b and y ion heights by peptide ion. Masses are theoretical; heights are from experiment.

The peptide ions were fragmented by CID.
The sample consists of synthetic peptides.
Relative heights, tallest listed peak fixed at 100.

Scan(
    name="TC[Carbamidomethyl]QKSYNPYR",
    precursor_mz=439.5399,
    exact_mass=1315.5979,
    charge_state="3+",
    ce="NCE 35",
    mz=[169.595, 175.119, 218.121, 259.623, 262.086, 275.143, 303.139, 338.182, 356.674, 384.671, 390.144, 400.190, 435.235, 441.692, 464.238, 490.219, 518.239, 528.267, 549.278, 571.750, 605.271, 608.282, 712.341, 768.334, 799.373, 882.377, 927.468],
    abundance=[1, 25, 28, 1, 46, 8, 2, 13, 2, 11, 9, 9, 65, 1, 27, 3, 5, 100, 40, 2, 8, 85, 4, 9, 10, 5, 1],
    label=["y2(2+)", "y1", "y3(2+)", "b4(2+)", "b2", "y4(2+)", "b5(2+)", "y2", "y5(2+)", "b6(2+)", "b3", "y6(2+)", "y3", "b7(2+)", "y7(2+)", "b8(2+)", "b4", "y8(2+)", "y4", "b9(2+)", "b5", "y9(2+)", "y5", "b6", "y6", "b7", "y7"]
)

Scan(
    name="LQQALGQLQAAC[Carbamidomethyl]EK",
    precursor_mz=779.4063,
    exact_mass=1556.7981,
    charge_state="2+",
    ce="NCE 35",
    mz=[242.150, 276.155, 370.208, 410.205, 436.186, 441.246, 474.234, 502.745, 507.223, 554.330, 559.287, 578.260, 611.351, 658.835, 706.319, 722.864, 739.410, 819.403, 852.494, 947.461, 980.552, 1004.483, 1051.589, 1117.567, 1122.627, 1188.604, 1282.657, 1316.663, 1411.700],
    abundance=[5, 4, 7, 2, 23, 11, 1, 1, 22, 25, 2, 33, 6, 30, 28, 10, 11, 28, 18, 15, 19, 100, 16, 30, 21, 23, 8, 19, 9],
    label=["b2", "y2", "b3", "y7(2+)", "y3", "b4", "y8(2+)", "y9(2+)", "y4", "b5", "y10(2+)", "y5", "b6", "y12(2+)", "y6", "y13(2+)", "b7", "y7", "b8", "y8", "b9", "y9", "b10", "y10", "b11", "y11", "b12", "y12", "b13"]
)

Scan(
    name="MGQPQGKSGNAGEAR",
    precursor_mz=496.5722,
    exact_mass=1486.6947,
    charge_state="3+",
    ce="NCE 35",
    mz=[175.119, 188.103, 189.069, 216.614, 246.156, 252.132, 309.154, 317.128, 337.664, 364.181, 375.199, 381.180, 407.697, 414.181, 432.220, 436.208, 445.228, 473.739, 503.257, 528.748, 537.768, 542.239, 557.259, 586.294, 599.261, 617.300, 621.780, 650.324, 657.299, 674.322, 678.834, 727.356, 761.354, 814.388, 871.409, 889.449, 946.470, 985.452, 1056.489, 1171.581],
    abundance=[1, 1, 1, 1, 1, 1, 1, 10, 1, 1, 1, 1, 1, 1, 6, 1, 1, 6, 2, 3, 1, 1, 1, 100, 1, 1, 1, 1, 1, 1, 12, 1, 1, 1, 1, 1, 1, 1, 1, 1],
    label=["y1", "y3(2+)", "b2", "y4(2+)", "y2", "y5(2+)", "y6(2+)", "b3", "y7(2+)", "b7(2+)", "y3", "y8(2+)", "b8(2+)", "b4", "y4", "b9(2+)", "y9(2+)", "y10(2+)", "y5", "b11(2+)", "y11(2+)", "b5", "b12(2+)", "y12(2+)", "b6", "y6", "b13(2+)", "y13(2+)", "b14(2+)", "y7", "y14(2+)", "b7", "y8", "b8", "b9", "y9", "y10", "b10", "b11", "y12"]
)

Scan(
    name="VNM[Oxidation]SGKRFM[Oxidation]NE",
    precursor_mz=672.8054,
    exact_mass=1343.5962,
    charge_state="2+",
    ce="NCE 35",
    mz=[214.119, 262.103, 361.154, 395.205, 409.139, 448.186, 449.216, 468.740, 492.732, 505.208, 542.257, 556.207, 566.250, 599.279, 623.271, 633.302, 712.308, 789.404, 840.403, 897.425, 936.472, 984.457, 1083.507, 1131.492, 1197.550, 1245.535],
    abundance=[10, 7, 6, 1, 7, 6, 2, 2, 12, 5, 21, 15, 65, 69, 100, 60, 46, 30, 10, 23, 14, 30, 7, 8, 1, 1],
    label=["b2", "y2", "b3", "b7(2+)", "y3", "b4", "y7(2+)", "b8(2+)", "y8(2+)", "b5", "b9(2+)", "y4", "y9(2+)", "b10(2+)", "y10(2+)", "b6", "y5", "b7", "y6", "y7", "b8", "y8", "b9", "y9", "b10", "y10"]
)

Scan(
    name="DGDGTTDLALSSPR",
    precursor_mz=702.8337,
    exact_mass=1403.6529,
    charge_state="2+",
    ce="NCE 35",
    mz=[272.172, 288.083, 345.104, 359.204, 372.224, 429.738, 446.152, 446.236, 480.261, 547.199, 559.296, 559.320, 616.810, 630.357, 645.320, 662.226, 743.441, 775.310, 846.348, 858.468, 959.432, 959.516, 1046.464, 1060.563, 1117.585, 1133.496, 1230.548, 1232.612],
    abundance=[21, 3, 3, 75, 1, 1, 96, 96, 1, 6, 83, 83, 4, 63, 4, 13, 21, 26, 40, 29, 100, 100, 51, 8, 9, 10, 1, 1],
    label=["y2", "b3", "b4", "y3", "y7(2+)", "y8(2+)", "b5", "y4", "y9(2+)", "b6", "y11(2+)", "y5", "y12(2+)", "y6", "y13(2+)", "b7", "y7", "b8", "b9", "y8", "b10", "y9", "b11", "y10", "y11", "b12", "b13", "y12"]
)

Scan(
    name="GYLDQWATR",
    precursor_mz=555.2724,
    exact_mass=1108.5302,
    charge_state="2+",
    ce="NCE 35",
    mz=[175.119, 221.092, 267.145, 276.167, 331.174, 334.176, 347.204, 445.230, 449.203, 526.762, 533.283, 577.262, 661.342, 763.341, 776.369, 834.378, 889.453, 935.426, 1052.516],
    abundance=[6, 29, 1, 41, 2, 25, 42, 88, 20, 20, 54, 22, 33, 20, 100, 30, 64, 15, 1],
    label=["y1", "b2", "y4(2+)", "y2", "y5(2+)", "b3", "y3", "y7(2+)", "b4", "y8(2+)", "y4", "b5", "y5", "b6", "y6", "b7", "y7", "b8", "y8"]
)

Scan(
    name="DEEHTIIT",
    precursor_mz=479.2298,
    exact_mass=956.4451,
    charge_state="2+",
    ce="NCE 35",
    mz=[233.150, 245.077, 256.093, 292.674, 346.234, 357.195, 363.159, 374.119, 419.701, 421.716, 447.281, 511.178, 584.340, 612.226, 713.383, 725.310, 838.394, 842.425],
    abundance=[15, 3, 1, 1, 1, 2, 2, 1, 30, 1, 1, 1, 1, 1, 2, 41, 100, 1],
    label=["y2", "b2", "b4(2+)", "y5(2+)", "y3", "y6(2+)", "b6(2+)", "b3", "b7(2+)", "y7(2+)", "y4", "b4", "y5", "b5", "y6", "b6", "b7", "y7"]
)

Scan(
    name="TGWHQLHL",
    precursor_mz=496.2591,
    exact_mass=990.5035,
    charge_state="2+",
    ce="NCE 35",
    mz=[159.076, 269.161, 324.185, 345.156, 362.182, 382.245, 417.224, 430.712, 445.735, 482.215, 510.303, 610.273, 647.362, 723.357, 833.442, 860.416, 890.463],
    abundance=[16, 22, 12, 9, 3, 12, 100, 93, 22, 14, 13, 10, 51, 22, 6, 4, 1],
    label=["b2", "y2", "y5(2+)", "b3", "b6(2+)", "y3", "y6(2+)", "b7(2+)", "y7(2+)", "b4", "y4", "b5", "y5", "b6", "y6", "b7", "y7"]
)